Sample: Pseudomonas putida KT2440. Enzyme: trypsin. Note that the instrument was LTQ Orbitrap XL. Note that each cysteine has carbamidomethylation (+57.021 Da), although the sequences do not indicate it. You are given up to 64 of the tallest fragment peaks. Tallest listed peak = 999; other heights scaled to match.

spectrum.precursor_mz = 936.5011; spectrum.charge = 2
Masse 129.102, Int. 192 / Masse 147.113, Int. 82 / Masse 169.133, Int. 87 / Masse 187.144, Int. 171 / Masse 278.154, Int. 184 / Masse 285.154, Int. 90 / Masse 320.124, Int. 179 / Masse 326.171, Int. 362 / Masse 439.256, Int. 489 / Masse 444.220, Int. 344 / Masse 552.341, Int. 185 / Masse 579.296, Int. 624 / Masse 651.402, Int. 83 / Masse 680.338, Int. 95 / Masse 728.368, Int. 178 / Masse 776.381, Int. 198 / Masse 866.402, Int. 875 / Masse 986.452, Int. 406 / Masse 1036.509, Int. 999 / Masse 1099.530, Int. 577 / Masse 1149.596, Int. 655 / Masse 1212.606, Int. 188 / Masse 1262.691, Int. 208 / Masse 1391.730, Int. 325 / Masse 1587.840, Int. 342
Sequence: VGQPVELLVAGETPMGFK - 0.99
Mods: none
Molecular formula: C85H138N20O25S
Theoretical neutral mass: 1870.9863 Da
Organism: Pseudomonas putida
Neutral mass: 1870.988 Da
Residues whose order the peaks leave open: V1-Q3, P4-V5, V9-A10, G11-E12, P14-F17
Peak annotations: 129.102 [a2], 147.113 [y1], 285.154 [b3], 326.171 [internal-PVE], 439.256 [internal-PVEL], 552.341 [internal-PVELL], 579.296 [y5], 651.402 [internal-PVELLV], 680.338 [y6], 866.402 [y8], 1036.509 [y10], 1149.596 [y11], 1262.691 [y12], 1391.730 [y13], 1587.840 [y15]